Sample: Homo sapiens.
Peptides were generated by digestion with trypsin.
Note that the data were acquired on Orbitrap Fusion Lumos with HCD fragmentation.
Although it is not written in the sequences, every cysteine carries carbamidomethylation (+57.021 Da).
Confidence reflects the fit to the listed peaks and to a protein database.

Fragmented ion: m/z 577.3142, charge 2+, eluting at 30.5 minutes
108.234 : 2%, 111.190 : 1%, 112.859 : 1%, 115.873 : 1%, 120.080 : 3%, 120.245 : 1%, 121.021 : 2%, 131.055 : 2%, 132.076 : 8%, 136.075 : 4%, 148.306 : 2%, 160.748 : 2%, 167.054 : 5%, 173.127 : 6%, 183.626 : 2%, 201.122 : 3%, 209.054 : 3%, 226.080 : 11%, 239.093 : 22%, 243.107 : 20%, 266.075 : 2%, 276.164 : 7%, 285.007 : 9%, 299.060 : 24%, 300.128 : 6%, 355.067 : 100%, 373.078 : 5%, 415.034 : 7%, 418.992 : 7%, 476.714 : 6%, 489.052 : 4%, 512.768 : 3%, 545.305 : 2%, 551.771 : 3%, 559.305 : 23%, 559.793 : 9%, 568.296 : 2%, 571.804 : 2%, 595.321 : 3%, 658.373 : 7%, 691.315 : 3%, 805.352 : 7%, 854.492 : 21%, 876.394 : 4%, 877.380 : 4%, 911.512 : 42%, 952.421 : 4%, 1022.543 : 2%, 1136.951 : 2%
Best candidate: NQGPVVPESVK, good
Formula: C50H84N14O17 | Calculated mass: 1152.6139 Da | Error: -0.0 ppm | Share of listed intensity explained: 32% | Cleavages seen: 4 of 10 | Taxon: Homo sapiens
Peak annotations:
226.080: b2-NH3
243.107: b2
300.128: b3
559.305: y5
595.321: b6
658.373: y6
854.492: y8
911.512: y9
1022.543: y10-NH3